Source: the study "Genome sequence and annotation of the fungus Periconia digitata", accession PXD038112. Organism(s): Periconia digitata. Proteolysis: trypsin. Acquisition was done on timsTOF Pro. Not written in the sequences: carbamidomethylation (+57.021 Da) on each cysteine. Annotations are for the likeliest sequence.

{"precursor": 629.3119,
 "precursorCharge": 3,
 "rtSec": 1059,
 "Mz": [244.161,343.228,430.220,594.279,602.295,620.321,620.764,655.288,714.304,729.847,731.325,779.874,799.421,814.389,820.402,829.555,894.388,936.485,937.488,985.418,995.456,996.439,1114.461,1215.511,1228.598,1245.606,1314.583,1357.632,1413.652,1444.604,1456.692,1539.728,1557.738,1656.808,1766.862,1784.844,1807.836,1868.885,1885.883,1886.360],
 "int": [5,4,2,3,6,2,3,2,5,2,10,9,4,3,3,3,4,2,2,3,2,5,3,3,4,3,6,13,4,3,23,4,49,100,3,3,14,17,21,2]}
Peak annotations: 244.16 y2, 343.23 y3, 799.42 y8, 936.49 y9, 1228.60 y11, 1357.63 y12, 1456.69 y13, 1557.74 y14, 1656.81 y15, 1784.84 y16, 430.22 b4, 1444.60 b13, 1539.73 y14-H2O, 820.40 y15-NH3++, 1766.86 y16-H2O, 714.30 b13-NH3++, 937.49 y9 iso1
Plausible peptides:
#1 TQVTVEYEHDNGAVVPK (confident, 99%)
Modified residues: none
Calculated mass: 1884.9218 Da
Bond coverage: 11 of 16
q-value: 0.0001
Species: Periconia digitata
Residues the ladder does not order: Y7-E8, D10-A13, P16-K17